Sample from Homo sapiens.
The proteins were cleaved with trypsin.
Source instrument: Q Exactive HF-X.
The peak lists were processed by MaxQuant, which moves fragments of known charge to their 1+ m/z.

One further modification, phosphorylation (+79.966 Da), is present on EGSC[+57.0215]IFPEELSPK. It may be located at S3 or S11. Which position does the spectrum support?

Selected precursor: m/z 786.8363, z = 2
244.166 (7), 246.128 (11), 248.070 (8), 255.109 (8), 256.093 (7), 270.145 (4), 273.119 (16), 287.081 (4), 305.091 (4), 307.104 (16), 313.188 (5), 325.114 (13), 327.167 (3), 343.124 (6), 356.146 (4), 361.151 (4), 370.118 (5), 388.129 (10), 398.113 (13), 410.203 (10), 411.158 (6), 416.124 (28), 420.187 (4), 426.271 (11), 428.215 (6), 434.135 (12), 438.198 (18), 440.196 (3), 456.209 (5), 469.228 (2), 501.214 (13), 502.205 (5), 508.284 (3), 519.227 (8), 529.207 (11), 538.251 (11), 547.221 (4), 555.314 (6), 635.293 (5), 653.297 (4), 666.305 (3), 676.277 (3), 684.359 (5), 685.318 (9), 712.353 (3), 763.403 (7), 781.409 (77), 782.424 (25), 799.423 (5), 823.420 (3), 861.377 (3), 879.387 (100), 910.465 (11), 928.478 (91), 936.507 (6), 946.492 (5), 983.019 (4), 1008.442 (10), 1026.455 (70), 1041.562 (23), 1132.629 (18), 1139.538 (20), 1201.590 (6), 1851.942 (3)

The location is S11: EGSC[+57.0215]IFPEELS[+79.9663]PK. Fits S11, not S3: y7 at 879.387, y8 at 1026.455 and y9 at 1139.538.

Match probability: 99%
Identified fragments: 244.166 -> y2, 411.158 -> y3, 653.297 -> y5, 879.387 -> y7, 440.196 -> y7(2+), 1026.455 -> y8, 1139.538 -> y9, 434.135 -> b4, 547.221 -> b5, 313.188 -> y3-H3PO4, 426.271 -> y4-H3PO4, 555.314 -> y5-H3PO4, 684.359 -> y6-H3PO4, 781.409 -> y7-H3PO4, 861.377 -> y7-H2O, 928.478 -> y8-H3PO4, 1008.442 -> y8-H2O, 1041.562 -> y9-H3PO4, 1201.590 -> y10-H3PO4, 256.093 -> b3-H2O, 416.124 -> b4-H2O, 529.207 -> b5-H2O, 676.277 -> b6-H2O, 519.227 -> a5, 248.070 -> int. SC[+57.0215], 287.081 -> int. GSC[+57.0215]-H2O, 305.091 -> int. GSC[+57.0215], 356.146 -> int. PEE, 361.151 -> int. SC[+57.0215]I, 469.228 -> int. PEEL